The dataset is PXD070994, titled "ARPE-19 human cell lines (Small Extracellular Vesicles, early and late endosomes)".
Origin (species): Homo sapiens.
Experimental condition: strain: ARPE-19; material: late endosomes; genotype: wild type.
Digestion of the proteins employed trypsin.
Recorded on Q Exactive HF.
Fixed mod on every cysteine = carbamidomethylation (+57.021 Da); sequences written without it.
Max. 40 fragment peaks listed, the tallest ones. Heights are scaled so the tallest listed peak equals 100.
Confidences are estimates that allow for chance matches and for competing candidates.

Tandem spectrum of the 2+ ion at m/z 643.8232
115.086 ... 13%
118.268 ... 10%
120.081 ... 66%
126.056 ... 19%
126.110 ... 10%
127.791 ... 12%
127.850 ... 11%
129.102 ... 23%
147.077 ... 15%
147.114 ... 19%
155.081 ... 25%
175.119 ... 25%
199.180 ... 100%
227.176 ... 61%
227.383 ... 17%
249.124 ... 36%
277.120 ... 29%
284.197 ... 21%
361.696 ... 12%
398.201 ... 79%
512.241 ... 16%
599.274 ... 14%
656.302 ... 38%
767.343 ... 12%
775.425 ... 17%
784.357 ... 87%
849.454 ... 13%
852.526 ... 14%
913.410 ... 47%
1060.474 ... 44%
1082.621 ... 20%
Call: LLFEGAGSNPGD[Dehydrated]K (probable, 85%)
PTMs: dehydration on D12; Chemical formula: C57H87N15O19; Theoretical neutral mass: 1285.6303 Da; Error: +1.2 ppm; Matched intensity: 76%; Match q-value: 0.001; Protein match: V-type proton ATPase subunit d 1 (ATP6V0D1, P61421); Species: Homo sapiens; Neutral mass: 1285.632 Da
Peak annotations:
m/z 147.114: y(1)
m/z 398.201: y(4)
m/z 512.241: y(5)
m/z 599.274: y(6)
m/z 656.302: y(7)
m/z 784.357: y(9)
m/z 913.410: y(10)
m/z 1060.474: y(11)
m/z 227.176: b(2)
m/z 129.102: y(1)-H2O
m/z 767.343: y(9)-NH3
m/z 199.180: a(2)
m/z 155.081: int. PG
m/z 249.124: int. FE-CO
m/z 277.120: int. FE
m/z 120.081: imm F